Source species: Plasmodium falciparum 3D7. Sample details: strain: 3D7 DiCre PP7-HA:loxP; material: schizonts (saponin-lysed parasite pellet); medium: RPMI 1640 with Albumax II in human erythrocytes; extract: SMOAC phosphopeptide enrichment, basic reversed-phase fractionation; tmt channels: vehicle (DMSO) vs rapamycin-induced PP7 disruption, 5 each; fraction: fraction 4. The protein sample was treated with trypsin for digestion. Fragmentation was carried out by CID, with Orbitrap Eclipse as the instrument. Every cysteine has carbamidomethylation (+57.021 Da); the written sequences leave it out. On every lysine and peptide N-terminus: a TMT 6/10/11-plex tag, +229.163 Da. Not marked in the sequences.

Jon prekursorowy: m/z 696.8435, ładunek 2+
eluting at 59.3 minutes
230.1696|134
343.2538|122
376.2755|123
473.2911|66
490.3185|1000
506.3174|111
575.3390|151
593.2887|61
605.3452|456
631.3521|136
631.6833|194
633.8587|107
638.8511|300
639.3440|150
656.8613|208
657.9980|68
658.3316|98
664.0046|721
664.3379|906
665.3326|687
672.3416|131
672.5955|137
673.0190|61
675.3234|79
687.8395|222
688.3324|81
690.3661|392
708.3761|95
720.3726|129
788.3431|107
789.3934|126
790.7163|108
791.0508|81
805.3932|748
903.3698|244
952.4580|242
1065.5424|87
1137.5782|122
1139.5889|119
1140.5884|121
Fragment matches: 230.1696 (intact tag), 343.2538 (b1), 376.2755 (y1), 473.2911 (y2-NH3), 490.3185 (y2), 506.3174 (b2), 575.3390 (b3-H3PO4), 605.3452 (y3), 687.8395 (prec-H2O^2), 688.3324 (prec-NH3^2), 690.3661 (b4-H3PO4), 720.3726 (y4), 788.3431 (b4), 789.3934 (y5-H3PO4), 805.3932 (b5-H3PO4), 903.3698 (b5), 952.4580 (y6-H3PO4)
Putative peptide: LYS[Phospho]DDNK (prob. 0.99)
Modifications: phosphorylation on S3 | Chemical formula: C52[13C]8H96N11[15N]2O22P | Monoisotopic mass: 1391.6740 Da | Mass error: -1.1 ppm | Explained intensity: 48% | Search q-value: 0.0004 | Measured neutral mass: 1391.672 Da | Residues the ladder does not order: none